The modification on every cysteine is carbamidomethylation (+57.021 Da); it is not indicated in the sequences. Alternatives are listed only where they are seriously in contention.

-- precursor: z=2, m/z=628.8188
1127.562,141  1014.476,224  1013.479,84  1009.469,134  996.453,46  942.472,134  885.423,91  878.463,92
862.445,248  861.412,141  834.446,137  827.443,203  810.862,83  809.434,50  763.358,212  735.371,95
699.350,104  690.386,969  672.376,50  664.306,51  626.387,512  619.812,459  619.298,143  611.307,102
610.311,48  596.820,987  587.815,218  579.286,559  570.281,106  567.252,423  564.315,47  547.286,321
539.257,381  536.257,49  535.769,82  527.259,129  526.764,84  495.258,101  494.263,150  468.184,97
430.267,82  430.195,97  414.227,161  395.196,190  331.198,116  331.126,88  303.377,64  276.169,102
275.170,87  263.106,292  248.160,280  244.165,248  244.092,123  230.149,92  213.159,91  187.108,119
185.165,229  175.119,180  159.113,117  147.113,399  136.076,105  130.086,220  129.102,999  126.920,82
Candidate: VSQDHPVVM[+15.9949]TK (99%)
Modifications: oxidation on M9
Precursor mass error: -0.0 ppm
Backbone bonds with an ion: 10 of 10
Residues the ladder does not order: none
Marked peaks: 129.102 -> y1-H2O, 130.086 -> y1-NH3, 147.113 -> y1, 159.113 -> a2, 187.108 -> b2, 230.149 -> y2-H2O, 244.092 -> QD internal, 248.160 -> y2, 331.126 -> SQD internal, 331.198 -> y3-CH4SO, 395.196 -> y3, 414.227 -> y7++, 430.195 -> b4, 430.267 -> y4-CH4SO, 468.184 -> SQDH internal, 494.263 -> y4, 526.764 -> y9-H2O++, 527.259 -> y9-NH3++, 535.769 -> y9++, 539.257 -> a5, 547.286 -> y10-CH4SO++, 567.252 -> b5, 570.281 -> y10-H2O++, 579.286 -> y10++, 596.820 -> parent-CH4SO++, 619.812 -> parent-H2O++, 626.387 -> y6-CH4SO, 664.306 -> b6, 672.376 -> y6-H2O, 690.386 -> y6, 809.434 -> y7-H2O, 827.443 -> y7, 834.446 -> a8, 862.445 -> b8, 942.472 -> y8, 1009.469 -> b9

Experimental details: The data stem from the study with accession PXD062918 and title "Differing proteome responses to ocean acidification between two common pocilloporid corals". The specimen is from Stylophora pistillata. The sample: material: whole body tissue; treatment: seawater pCO2 ~940 ppm; time: 62 days; medium: seawater at 28 C; method: Q Exactive HF, label-free. Proteins were subjected to digestion with trypsin. Fragmentation used: HCD.